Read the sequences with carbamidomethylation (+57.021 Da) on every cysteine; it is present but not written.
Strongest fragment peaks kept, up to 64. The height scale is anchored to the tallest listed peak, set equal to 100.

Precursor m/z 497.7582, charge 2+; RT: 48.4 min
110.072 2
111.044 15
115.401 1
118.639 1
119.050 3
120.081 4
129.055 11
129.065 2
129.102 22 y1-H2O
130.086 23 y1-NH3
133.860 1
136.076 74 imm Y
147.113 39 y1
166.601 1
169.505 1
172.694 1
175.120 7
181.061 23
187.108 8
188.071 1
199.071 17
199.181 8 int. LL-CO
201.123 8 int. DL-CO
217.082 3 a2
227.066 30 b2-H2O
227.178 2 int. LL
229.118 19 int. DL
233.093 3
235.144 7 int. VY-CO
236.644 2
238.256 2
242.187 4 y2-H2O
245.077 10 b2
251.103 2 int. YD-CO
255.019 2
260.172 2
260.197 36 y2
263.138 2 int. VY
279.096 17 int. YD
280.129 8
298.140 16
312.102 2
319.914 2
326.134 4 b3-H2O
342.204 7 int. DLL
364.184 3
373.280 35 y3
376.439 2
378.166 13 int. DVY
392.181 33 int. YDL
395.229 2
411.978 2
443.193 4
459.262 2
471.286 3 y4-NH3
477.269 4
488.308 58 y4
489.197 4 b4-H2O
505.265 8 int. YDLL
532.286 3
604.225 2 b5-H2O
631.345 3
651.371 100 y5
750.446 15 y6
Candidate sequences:
  Q[Deamidated]DVYDLLK	very strong
PTMs: deamidation on Q1 | Molecular formula: C45H71N9O16 | Monoisotopic mass: 993.5019 Da | Error: -0.0 ppm | Matched intensity: 78% | Bonds covered: 6 of 7 | Protein's organism: Homo sapiens | Neutral mass: 993.502 Da | Order not fixed by the main ion series: Q1-D2

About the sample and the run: The sample was prepared from Homo sapiens. The protein sample was treated with trypsin for digestion. Spectra were acquired by HCD fragmentation.